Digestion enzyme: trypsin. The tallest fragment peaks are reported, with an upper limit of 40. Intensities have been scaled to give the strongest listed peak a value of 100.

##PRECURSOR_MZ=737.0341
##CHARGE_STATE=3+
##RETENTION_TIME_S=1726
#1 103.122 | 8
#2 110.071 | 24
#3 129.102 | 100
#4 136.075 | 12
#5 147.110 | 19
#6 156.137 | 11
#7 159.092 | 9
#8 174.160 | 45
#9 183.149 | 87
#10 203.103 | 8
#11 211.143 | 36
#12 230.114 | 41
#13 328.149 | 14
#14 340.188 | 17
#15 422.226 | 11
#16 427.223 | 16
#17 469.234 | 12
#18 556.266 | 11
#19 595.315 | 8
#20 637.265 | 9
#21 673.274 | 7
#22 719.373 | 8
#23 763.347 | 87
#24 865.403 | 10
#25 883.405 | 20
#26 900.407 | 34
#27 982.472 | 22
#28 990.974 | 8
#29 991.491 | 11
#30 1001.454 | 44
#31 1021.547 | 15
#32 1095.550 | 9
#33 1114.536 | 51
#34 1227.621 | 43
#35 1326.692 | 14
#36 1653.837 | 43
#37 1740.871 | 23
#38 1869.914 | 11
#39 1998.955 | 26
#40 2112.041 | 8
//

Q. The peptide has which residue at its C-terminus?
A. The residue is lysine (K).

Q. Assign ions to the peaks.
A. 147.11 (y1 +K), 422.23 (y4 +SST), 763.35 (y7 +PED), 900.41 (y8 +H), 1001.45 (y9 +T), 1114.54 (y10 +L), 1227.62 (y11 +I), 1326.69 (y12 +V), 1653.84 (y15 +PTE), 1740.87 (y16 +S), 1869.91 (y17 +E), 1998.96 (y18 +E), 2112.04 (y19 +I), 211.14 (b2 +PI), 340.19 (b3 +E), 469.23 (b4 +E), 556.27 (b5 +S), 883.41 (b8 +PTE), 982.47 (b9 +V), 1095.55 (b10 +I), 129.10 (y1-H2O), 159.09 (y3-H2O 2+), 203.10 (y4-NH3 2+), 719.37 (y13-H2O 2+), 990.97 (y18-H2O 2+), 865.40 (b8-H2O), 183.15 (a2), 328.15 (int(PTE)), 110.07 (immonium H)

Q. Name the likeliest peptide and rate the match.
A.
* PIEESPTEVILTHPEDSSTK 0.99

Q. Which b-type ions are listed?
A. b2, b3, b4, b5, b8, b9 and b10.

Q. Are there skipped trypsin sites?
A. The peptide contains none.

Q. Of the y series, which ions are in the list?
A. y1, y4, y7, y8, y9, y10, y11, y12, y15, y16, y17, y18 and y19.